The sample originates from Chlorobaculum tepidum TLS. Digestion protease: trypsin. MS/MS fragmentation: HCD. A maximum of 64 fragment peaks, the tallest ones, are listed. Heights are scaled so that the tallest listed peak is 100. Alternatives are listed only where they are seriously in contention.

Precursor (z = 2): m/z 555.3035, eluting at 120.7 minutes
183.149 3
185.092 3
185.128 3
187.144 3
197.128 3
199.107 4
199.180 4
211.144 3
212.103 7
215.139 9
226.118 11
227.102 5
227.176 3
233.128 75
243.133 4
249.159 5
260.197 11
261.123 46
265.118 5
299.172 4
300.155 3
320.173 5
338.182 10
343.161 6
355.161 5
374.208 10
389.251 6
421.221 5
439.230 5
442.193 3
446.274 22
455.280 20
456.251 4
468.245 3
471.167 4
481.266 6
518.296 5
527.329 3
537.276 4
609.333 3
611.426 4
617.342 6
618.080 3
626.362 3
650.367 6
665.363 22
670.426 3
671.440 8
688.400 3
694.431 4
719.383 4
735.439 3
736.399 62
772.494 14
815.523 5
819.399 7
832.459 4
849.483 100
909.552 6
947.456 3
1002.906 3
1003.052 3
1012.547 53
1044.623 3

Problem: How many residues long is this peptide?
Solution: Its length is 9 residues.

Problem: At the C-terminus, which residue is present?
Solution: R, that is, arginine.

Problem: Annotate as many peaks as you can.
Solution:
y(3)+: 389.251
y(4)+: 518.296
y(5)+: 665.363
y(6)+: 736.399
y(7)+: 849.483
y(8)+: 1012.547
b(2)+: 261.123
b(3)+: 374.208
y(7)-NH3+: 832.459
a(2)+: 233.128
int LA: 185.128
int TI-CO: 187.144
int TI-H2O: 197.128
int TI: 215.139

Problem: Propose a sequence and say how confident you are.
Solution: PYLAFETIR 99%

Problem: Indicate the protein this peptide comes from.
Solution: Glutamate synthase [NADPH] large chain (gltB, Q8KFC6), residues 698 to 706.

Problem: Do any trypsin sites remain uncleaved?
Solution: No missed sites.

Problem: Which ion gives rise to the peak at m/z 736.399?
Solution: The m/z 736.399 peak is y(6)+, meaning the last 6 residues (AFETIR), charge 1+.

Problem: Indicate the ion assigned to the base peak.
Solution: The ion at m/z 849.483 is y(7)+, corresponding to the last 7 residues (LAFETIR), charge 1+.